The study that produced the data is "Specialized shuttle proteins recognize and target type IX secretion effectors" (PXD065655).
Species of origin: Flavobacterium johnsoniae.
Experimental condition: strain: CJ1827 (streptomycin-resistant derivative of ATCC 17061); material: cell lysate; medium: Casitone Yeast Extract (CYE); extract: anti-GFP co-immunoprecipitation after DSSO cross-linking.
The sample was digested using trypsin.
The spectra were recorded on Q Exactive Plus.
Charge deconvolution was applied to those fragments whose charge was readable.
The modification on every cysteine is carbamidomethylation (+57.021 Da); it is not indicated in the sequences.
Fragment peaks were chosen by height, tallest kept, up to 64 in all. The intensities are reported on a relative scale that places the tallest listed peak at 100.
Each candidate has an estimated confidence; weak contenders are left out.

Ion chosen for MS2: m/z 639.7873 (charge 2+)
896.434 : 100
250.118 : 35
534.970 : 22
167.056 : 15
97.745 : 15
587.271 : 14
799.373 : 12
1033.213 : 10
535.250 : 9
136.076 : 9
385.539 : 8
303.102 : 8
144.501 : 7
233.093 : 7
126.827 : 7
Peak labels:
896.43: y8
136.08: imm(Y)
Proposed peptide: HMNGYGSHTFK (25%)
Neutral mass: 1277.560 Da